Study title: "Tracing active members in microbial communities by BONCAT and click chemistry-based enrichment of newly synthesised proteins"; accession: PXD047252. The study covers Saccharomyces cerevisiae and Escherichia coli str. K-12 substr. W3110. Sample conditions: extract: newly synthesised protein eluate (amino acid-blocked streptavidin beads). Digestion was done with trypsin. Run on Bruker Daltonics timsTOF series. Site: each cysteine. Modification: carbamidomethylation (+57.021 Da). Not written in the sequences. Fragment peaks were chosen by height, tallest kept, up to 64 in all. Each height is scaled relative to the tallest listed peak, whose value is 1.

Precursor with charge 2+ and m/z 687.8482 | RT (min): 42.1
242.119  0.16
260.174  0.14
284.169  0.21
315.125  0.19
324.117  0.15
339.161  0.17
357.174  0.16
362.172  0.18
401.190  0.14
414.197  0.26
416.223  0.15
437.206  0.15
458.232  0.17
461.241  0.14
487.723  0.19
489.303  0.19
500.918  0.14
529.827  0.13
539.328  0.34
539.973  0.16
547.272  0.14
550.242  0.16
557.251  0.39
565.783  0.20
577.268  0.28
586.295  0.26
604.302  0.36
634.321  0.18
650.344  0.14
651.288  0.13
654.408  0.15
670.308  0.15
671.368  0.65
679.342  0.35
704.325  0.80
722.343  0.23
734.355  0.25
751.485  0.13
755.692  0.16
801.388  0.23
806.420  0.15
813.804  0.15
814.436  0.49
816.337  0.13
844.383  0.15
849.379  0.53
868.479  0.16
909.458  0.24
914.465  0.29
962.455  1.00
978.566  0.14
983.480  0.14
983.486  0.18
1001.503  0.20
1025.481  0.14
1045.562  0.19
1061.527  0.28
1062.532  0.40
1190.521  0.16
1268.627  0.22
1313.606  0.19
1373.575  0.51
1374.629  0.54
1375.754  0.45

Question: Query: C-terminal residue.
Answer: N, asparagine.

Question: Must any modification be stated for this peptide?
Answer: No, nothing to report.

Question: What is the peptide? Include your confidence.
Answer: VFDVNEPLSQIN
Match confidence: 0.99

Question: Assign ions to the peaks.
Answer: 671.368 [y6], 362.172 [b3], 461.241 [b4], 704.325 [b6], 801.388 [b7], 914.465 [b8], 1001.503 [b9], 357.174 [y3-NH3], 983.486 [b9-H2O], 679.342 [parent-NH3²⁺]

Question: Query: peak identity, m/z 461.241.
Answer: That's b4 at m/z 461.241, in other words the first 4 residues (VFDV), charge 1+.

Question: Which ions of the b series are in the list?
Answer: b3, b4, b6, b7, b8 and b9.

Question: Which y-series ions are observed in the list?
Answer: y6.

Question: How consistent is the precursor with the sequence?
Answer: The error is -0.6 ppm relative to the theoretical m/z of 687.8486.